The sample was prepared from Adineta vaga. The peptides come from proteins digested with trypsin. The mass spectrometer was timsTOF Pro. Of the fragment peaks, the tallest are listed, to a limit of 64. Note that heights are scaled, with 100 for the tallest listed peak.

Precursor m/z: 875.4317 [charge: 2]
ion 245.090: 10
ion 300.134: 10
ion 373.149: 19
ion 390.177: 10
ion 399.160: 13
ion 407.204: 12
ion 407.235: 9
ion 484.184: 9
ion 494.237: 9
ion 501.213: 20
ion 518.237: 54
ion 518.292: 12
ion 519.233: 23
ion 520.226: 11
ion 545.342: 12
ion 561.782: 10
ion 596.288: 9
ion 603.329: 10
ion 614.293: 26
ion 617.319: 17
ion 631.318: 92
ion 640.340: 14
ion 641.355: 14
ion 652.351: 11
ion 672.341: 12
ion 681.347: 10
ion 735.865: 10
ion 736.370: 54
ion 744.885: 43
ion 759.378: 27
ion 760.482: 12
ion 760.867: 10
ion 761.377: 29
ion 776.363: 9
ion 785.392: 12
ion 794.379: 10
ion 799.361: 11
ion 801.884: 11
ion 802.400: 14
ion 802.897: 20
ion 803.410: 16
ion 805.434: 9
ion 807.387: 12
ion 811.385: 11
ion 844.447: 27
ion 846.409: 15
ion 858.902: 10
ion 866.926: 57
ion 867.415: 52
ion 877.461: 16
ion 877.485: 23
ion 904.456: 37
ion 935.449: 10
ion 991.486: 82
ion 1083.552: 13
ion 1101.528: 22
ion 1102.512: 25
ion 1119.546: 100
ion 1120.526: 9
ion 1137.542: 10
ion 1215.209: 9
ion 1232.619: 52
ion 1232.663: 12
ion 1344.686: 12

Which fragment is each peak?
- b2-NH3, 245.090
- b3-NH3, 373.149
- b3, 390.177
- int QDHL, 494.237
- b4-NH3, 501.213
- b4, 518.237
- a5, 603.329
- b5-NH3, 614.293
- b5, 631.318
- y5, 640.340
- y11-NH3 2+, 672.341
- y12-H2O 2+, 735.865
- y12-NH3 2+, 736.370
- y12 2+, 744.885
- b6, 759.378
- y6-H2O, 785.392
- y13 2+, 801.884
- y6, 803.410
- b7, 846.409
- precursor-NH3 2+, 866.926
- y7, 904.456
- y8, 991.486
- y9-H2O, 1101.528
- y9-NH3, 1102.512
- y9, 1119.546
- y10, 1232.619

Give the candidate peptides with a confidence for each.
{"FNQQIQSTYQDHLK": "99%"}

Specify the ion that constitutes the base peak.
The ion y9 accounts for m/z 1119.546: the last 9 residues (QSTYQDHLK), charge 1+.

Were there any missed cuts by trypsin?
Zero.